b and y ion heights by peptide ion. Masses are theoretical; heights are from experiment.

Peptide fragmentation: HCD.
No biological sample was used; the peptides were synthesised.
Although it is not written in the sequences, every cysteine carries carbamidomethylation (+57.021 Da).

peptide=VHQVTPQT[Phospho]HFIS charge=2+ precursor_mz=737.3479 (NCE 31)
110.0706(22) <imm H>
237.1346(100) <b2+>
365.1932(53) <b3+>
366.2024(7) <y3+>
464.2616(17) <b4+>
503.2613(7) <y4+>
554.7504(12) <b9++>
555.2550(4) <y9++>
565.3093(22) <b5+>
628.2846(18) <b10++>
684.8267(4) <b11++>
687.8137(13) <y11++>
909.3866(21) <y7+>
1109.5027(10) <y9+>

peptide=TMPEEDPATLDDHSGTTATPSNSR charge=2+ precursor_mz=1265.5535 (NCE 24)
560.2787(29) <y5+>
661.3264(7) <y6+>
703.2603(14) <b6+>
914.4270(100) <y18++>
971.9405(14) <y19++>
1149.5095(86) <y22++>
1200.5089(7) <b11+>
1215.5713(14) <y12+>
1330.5981(14) <y13+>
1445.6251(14) <y14+>
1827.8468(14) <y18+>

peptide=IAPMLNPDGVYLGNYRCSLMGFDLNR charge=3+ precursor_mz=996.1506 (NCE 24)
185.1284(17) <b2+>
282.1812(11) <b3+>
402.2459(11) <y3+>
413.2217(22) <b4+>
526.3058(22) <b5+>
640.3487(22) <b6+>
851.8931(11) <y14++>
852.4033(17) <y7+>
989.9667(11) <y16++>
1068.0117(17) <y18++>
1125.5251(6) <y19++>
1174.0515(100) <y20++>
1231.0730(39) <y21++>
1287.6150(17) <y22++>
1401.6616(11) <y24++>

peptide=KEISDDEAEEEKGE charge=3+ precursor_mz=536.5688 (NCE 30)
148.0604(22) <y1+>
205.0819(12) <y2+>
258.1448(15) <b2+>
333.1768(44) <y3+>
344.6610(2) <b6++>
360.6559(2) <y6++>
371.2289(19) <b3+>
396.1745(8) <y7++>
409.1823(8) <b7++>
458.2609(6) <b4+>
462.2195(62) <y4+>
591.2620(100) <y5+>
688.3148(53) <b6+>
720.3046(55) <y6+>
791.3417(27) <y7+>
817.3574(88) <b7+>
888.3945(28) <b8+>
1017.4371(8) <b9+>

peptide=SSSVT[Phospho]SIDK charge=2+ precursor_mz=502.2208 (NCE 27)
147.1128(18) <y1+>
175.0713(68) <b2+>
262.1034(6) <b3+>
262.1397(16) <y2+>
361.1718(3) <b4+>
371.6728(3) <y6++>
375.2238(6) <y3+>
415.1888(20) <y7++>
458.7048(16) <y8++>
462.2558(22) <y4+>
643.2698(28) <y5+>
742.3383(18) <y6+>
829.3703(100) <y7+>
916.4023(11) <y8+>

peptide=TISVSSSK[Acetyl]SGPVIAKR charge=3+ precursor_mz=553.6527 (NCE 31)
175.1190(4) <y1+>
215.1390(15) <b2+>
302.1711(3) <b3+>
303.2139(1) <y2+>
370.7425(1) <y7++>
374.2510(7) <y3+>
414.2585(1) <y8++>
487.3351(4) <y4+>
499.3113(3) <y9++>
542.8273(7) <y10++>
586.3433(11) <y11++>
629.8593(41) <y12++>
679.3936(10) <y13++>
683.4563(6) <y6+>
722.9095(100) <y14++>
740.4777(12) <y7+>
779.4516(1) <y15++>
827.5098(18) <y8+>
997.6153(5) <y9+>
1084.6473(4) <y10+>
1171.6793(2) <y11+>
1258.7114(4) <y12+>

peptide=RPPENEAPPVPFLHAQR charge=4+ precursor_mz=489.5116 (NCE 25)
254.1611(2) <b2+>
297.6534(1) <b5++>
362.1747(13) <b6++>
374.2146(1) <y3+>
387.8891(47) <y10+++>
397.6932(13) <b7++>
434.7430(16) <y7++>
446.2196(2) <b8++>
480.2565(4) <b4+>
484.2773(2) <y8++>
511.2736(2) <y4+>
532.8036(13) <y9++>
581.3300(100) <y10++>
594.2994(5) <b5+>
616.8486(2) <y11++>
723.3420(23) <b6+>
794.3792(17) <b7+>
868.4788(10) <y7+>
1064.6000(1) <y9+>

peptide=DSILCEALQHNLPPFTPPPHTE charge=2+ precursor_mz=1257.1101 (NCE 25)
580.2725(9) <y5+>
677.3253(100) <y6+>
778.3730(9) <y7+>
1119.5470(45) <y10+>
1133.0597(9) <b20++>
1167.5463(5) <b10+>
1183.5835(9) <b21++>
1199.5967(9) <y21++>
1394.6732(18) <b12+>